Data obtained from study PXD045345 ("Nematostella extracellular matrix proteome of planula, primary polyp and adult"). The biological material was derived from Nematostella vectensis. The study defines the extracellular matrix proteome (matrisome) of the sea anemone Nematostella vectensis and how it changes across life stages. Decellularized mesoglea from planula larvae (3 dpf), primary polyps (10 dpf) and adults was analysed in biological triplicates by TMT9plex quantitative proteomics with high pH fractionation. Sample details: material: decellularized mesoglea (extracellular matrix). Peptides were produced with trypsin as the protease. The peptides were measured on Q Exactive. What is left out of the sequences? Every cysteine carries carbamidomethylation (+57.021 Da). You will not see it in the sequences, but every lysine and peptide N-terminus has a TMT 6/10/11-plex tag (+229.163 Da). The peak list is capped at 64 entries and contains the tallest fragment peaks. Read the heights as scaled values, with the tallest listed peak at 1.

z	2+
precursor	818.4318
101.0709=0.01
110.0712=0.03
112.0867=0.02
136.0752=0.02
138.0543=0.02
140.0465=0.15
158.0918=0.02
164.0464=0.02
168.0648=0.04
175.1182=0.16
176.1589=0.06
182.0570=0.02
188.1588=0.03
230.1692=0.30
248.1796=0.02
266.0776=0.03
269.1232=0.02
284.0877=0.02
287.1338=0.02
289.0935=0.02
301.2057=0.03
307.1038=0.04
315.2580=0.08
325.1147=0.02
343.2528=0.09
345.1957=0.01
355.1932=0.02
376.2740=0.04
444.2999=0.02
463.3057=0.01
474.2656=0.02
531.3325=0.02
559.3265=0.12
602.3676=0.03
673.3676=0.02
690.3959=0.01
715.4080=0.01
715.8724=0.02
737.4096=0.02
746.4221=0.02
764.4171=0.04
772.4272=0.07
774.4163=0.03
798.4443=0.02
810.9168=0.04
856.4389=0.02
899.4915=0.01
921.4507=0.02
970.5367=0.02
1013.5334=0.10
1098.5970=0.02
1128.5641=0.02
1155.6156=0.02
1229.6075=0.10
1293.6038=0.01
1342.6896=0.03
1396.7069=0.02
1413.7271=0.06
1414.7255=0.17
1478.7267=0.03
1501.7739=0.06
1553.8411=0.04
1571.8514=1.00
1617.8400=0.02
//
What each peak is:
y1: 175.1182
y4: 474.2656
y6: 715.4080
y11: 1293.6038
b1: 343.2528
b2: 444.2999
b3: 559.3265
b4: 673.3676
b5: 774.4163
b6: 921.4507
y1-NH3: 158.0918
y2-NH3: 287.1338
y7-CH4SO: 798.4443
y8-CH4SO: 899.4915
y9-CH4SO: 1013.5334
y10-CH4SO: 1128.5641
y11-CH4SO: 1229.6075
b7-CH4SO: 970.5367
b8-CH4SO: 1098.5970
b9-CH4SO: 1155.6156
a1: 315.2580
a3: 531.3325
a5: 746.4221
imm. Q: 101.0709
imm. R-NH3: 112.0867
cleaved tag: 230.1692
ID: ITDNTM[Oxidation]LQGIER, almost certain
Modifications: oxidation on M6
Elemental formula: C65[13C]4H119N18[15N]O24S
Monoisotopic mass: 1634.8501 Da
Error: -0.6 ppm
Cleavages seen: 8 of 11
Protein match: Coatomer subunit gamma (NEMVEDRAFT_v1g186367, A7S6Q5)
Location: 131-142
Residues the ladder does not order: L7-Q8, G9-E11